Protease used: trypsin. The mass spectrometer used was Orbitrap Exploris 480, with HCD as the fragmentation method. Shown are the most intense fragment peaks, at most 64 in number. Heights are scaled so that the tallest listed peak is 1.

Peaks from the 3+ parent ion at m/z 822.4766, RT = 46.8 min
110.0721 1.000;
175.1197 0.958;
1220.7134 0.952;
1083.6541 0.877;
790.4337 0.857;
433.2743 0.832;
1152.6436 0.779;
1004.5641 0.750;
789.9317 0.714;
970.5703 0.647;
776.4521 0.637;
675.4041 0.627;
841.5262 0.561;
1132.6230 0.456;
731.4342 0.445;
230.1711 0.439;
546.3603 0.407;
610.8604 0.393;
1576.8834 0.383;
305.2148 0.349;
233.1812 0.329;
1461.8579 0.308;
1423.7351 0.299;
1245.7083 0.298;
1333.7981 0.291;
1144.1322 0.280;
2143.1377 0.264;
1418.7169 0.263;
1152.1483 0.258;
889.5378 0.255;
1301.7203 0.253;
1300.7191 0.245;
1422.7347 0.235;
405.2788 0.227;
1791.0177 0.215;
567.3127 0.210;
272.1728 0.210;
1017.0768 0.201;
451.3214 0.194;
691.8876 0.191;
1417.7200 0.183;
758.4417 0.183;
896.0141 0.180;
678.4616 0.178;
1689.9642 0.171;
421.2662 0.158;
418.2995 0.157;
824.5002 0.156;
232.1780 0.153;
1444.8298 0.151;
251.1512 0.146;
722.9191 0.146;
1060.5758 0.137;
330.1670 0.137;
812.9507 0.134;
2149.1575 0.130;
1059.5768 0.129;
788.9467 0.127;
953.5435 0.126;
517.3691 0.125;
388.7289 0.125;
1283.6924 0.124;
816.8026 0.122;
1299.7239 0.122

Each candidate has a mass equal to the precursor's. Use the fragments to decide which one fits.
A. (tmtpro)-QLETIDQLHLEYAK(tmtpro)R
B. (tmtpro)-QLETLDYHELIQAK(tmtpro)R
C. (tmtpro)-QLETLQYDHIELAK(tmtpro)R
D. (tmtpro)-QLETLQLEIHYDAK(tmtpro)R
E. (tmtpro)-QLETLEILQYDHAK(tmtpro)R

Best fit: A

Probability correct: 99%
Matched peaks:
- 175.12: y1
- 678.46: y3
- 841.53: y4
- 421.27: y4++
- 970.57: y5
- 1083.65: y6
- 1220.71: y7
- 610.86: y7++
- 1333.80: y8
- 1461.86: y9
- 731.43: y9++
- 1576.88: y10
- 788.95: y10++
- 1689.96: y11
- 1791.02: y12
- 896.01: y12++
- 1017.08: y14++
- 433.27: b1
- 546.36: b2
- 675.40: b3
- 776.45: b4
- 889.54: b5
- 1004.56: b6
- 1132.62: b7
- 1245.71: b8
- 691.89: b9++
- 812.95: b11++
- 824.50: y4-NH3
- 953.54: y5-NH3
- 1444.83: y9-NH3
- 722.92: y9-NH3++
- 758.44: b4-H2O
- 405.28: a1
- 816.80: p-NH3+++
- 251.15: LH internal
- 330.17: TID internal
- 110.07: imm. H
- 305.21: tag ion